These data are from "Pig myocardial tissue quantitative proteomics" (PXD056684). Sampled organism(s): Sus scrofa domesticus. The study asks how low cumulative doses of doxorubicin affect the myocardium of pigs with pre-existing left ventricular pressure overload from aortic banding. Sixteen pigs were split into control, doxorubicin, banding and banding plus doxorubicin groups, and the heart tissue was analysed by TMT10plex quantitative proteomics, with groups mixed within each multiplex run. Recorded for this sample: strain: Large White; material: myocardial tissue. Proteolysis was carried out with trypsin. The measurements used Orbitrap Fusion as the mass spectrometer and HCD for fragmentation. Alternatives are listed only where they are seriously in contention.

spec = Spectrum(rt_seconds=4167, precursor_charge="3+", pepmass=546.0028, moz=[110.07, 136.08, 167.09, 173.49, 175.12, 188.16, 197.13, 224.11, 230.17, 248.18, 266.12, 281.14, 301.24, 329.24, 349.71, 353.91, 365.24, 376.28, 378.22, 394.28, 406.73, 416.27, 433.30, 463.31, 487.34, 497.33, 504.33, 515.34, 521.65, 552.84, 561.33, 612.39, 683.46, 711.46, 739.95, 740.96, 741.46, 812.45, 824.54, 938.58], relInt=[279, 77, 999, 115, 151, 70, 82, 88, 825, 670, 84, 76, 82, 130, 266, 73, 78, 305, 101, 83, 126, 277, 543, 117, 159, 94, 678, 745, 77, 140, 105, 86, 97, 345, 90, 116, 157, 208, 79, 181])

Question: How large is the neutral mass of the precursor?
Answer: 1634.987 Da. Working: subtract the proton mass 1.00728 from the m/z, then multiply by 3.

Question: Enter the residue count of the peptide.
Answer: 12 residues long.

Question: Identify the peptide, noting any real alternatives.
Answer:
* (+229.16)-VSVPVIGGH(+57.02)AGK(+229.16), probable

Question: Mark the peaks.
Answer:
376.28 → y1
433.30 → y2
504.33 → y3
349.71 → y4^2
378.22 → y5^2
812.45 → y6
406.73 → y6^2
561.33 → y9^2
329.24 → b1
416.27 → b2
515.34 → b3
612.39 → b4
711.46 → b5
824.54 → b6
938.58 → b8
497.33 → b3-18
301.24 → a1
487.34 → a3
683.46 → a5
197.13 → int(VP)
266.12 → int(H(+57.02)A)
110.07 → imm H
230.17 → whole tag